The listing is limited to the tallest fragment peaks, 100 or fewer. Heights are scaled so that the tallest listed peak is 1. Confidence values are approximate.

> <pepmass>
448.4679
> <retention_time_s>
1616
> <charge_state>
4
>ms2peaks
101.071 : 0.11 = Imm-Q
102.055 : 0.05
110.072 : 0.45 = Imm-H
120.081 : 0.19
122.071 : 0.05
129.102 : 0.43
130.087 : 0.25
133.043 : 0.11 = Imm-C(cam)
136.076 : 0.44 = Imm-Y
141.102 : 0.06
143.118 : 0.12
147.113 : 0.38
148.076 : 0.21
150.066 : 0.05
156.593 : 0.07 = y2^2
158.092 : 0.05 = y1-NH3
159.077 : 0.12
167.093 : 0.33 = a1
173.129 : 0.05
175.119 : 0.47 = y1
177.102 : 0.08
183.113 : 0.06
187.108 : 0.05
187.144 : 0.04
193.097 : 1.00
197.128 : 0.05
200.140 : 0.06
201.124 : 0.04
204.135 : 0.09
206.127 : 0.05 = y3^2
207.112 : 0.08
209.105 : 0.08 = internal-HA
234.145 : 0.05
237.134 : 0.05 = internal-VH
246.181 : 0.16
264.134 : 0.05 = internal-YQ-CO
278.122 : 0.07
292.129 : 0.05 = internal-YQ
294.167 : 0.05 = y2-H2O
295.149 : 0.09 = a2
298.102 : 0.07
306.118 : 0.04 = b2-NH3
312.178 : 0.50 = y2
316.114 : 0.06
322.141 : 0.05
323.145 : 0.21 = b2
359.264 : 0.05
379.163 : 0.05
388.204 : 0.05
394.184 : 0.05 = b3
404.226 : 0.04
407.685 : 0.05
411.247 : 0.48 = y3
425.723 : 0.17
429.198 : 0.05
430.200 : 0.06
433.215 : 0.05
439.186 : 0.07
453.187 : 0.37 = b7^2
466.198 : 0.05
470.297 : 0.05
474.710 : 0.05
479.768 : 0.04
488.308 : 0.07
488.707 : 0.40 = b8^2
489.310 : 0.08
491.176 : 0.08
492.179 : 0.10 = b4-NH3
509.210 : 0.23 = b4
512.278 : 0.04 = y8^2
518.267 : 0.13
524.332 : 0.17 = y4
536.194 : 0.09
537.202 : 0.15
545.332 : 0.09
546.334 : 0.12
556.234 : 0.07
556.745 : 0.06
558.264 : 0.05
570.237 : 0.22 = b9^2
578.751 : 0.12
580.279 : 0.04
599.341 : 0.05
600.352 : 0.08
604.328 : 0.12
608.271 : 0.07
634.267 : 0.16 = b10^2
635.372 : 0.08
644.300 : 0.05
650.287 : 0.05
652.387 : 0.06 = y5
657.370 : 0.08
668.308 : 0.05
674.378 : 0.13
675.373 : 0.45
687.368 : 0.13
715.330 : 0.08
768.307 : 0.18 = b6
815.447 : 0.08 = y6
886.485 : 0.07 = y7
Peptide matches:
* H(cam)QADVC(cam)HAYQIVHR | about even, 40%
* (cam)-HQADVC(cam)HAYQIVHR | less likely, 30%
* something else | less likely, 30%

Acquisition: Sample origin: Equus caballus. The sample: material: embryo (conceptus). Protease used: trypsin. Tandem mass spectra were obtained on Q Exactive HF by means of HCD fragmentation.